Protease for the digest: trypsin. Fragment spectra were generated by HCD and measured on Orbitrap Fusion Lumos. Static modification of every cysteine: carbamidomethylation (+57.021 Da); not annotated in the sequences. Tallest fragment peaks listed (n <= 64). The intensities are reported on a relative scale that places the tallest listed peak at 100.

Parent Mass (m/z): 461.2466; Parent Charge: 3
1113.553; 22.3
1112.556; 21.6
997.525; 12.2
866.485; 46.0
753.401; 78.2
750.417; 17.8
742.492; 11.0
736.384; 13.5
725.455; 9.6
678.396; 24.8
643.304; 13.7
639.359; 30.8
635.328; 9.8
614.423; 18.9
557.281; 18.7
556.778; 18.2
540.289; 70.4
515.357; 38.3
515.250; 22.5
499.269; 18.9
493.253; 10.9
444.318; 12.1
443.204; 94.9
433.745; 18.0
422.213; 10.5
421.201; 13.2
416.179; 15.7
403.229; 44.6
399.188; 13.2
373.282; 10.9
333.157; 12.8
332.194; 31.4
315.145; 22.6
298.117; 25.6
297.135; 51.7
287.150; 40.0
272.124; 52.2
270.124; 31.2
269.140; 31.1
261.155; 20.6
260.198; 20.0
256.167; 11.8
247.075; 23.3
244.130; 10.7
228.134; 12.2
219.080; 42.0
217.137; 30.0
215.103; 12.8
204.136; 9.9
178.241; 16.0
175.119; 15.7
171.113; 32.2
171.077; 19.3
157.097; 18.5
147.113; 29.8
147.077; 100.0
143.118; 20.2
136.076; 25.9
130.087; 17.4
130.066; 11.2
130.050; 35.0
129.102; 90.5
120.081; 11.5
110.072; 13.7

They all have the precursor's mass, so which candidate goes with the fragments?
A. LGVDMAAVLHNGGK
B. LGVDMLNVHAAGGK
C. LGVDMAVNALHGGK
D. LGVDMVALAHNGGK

B: LGVDMLNVHAAGGK. Matches among the b and y ions: 10 for A, 15 for B, 10 for C and 10 for D.

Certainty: 99%
Assigned peaks: 147.11 -> y1; 204.14 -> y2; 261.16 -> y3; 332.19 -> y4; 403.23 -> y5; 540.29 -> y6; 639.36 -> y7; 753.40 -> y8; 866.49 -> y9; 433.75 -> y9 2+; 997.53 -> y10; 499.27 -> y10 2+; 1112.56 -> y11; 556.78 -> y11 2+; 171.11 -> b2; 129.10 -> y1-H2O; 130.09 -> y1-NH3; 244.13 -> y3-NH3; 736.38 -> y8-NH3; 143.12 -> a2; 272.12 -> GVD internal; 422.21 -> NVHA internal; 110.07 -> immonium H; 557.28 -> y11 2+ 13C; 1113.55 -> y11 13C